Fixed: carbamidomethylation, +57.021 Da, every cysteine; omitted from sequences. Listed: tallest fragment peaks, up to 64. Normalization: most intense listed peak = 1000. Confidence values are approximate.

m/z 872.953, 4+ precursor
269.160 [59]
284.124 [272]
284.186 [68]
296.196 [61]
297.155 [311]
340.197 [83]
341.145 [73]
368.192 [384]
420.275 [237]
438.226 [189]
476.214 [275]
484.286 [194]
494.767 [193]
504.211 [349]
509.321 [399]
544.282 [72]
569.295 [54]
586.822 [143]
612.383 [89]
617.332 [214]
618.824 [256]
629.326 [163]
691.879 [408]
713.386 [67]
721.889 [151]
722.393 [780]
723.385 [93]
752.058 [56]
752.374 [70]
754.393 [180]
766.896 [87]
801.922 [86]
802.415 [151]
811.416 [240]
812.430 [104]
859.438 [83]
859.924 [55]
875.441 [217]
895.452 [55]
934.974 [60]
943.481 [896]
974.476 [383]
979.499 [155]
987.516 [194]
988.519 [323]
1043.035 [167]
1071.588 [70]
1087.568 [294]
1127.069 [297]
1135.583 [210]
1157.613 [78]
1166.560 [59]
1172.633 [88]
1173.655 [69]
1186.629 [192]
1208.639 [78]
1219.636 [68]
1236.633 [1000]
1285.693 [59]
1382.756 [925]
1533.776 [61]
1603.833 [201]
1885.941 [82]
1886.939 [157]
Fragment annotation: 284.124 -> int(PAD); 296.196 -> int(PVV); 297.155 -> int(PAGA); 341.145 -> int(PADG); 368.192 -> b(3)-17; 438.226 -> b(7)^2; 484.286 -> b(4); 494.767 -> b(8)^2; 504.211 -> int(PADGY); 544.282 -> y(10)^2; 617.332 -> y(6); 618.824 -> b(10)^2; 629.326 -> y(18)^3; 691.879 -> y(13)^2; 754.393 -> y(7); 766.896 -> b(14)^2; 801.922 -> y(15)^2; 802.415 -> b(15)^2; 811.416 -> y(8); 859.438 -> y(16)^2; 875.441 -> b(7); 934.974 -> b(18)-18^2; 943.481 -> y(18)^2; 974.476 -> y(9); 988.519 -> b(8); 1043.035 -> y(21)^2; 1071.588 -> b(9)-64; 1087.568 -> y(10); 1127.069 -> y(23)^2; 1135.583 -> b(9); 1186.629 -> y(11); 1208.639 -> a(10); 1236.633 -> b(10); 1285.693 -> y(12); 1382.756 -> y(13); 1603.833 -> b(15); 1885.941 -> y(18); 1886.939 -> b(18)
Possible identities:
#1 IDRVPFM(+15.99)LFTPAGAAPADGYPVVIYGHGLTGNR [firm, 99%]
PTMs: oxidation on M7
Chemical formula: C160H242N42O44S
Intensity explained: 73%
Protein match: Lipoprotein (MXAN_7039, Q1CWS1)
Precursor neutral mass: 3487.783 Da

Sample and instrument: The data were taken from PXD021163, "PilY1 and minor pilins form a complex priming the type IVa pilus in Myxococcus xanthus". Sample origin: Myxococcus xanthus DK 1622. Conditions of this sample: strain: DK1622 derivative. Digestion enzyme: trypsin. The spectra were recorded on Q Exactive.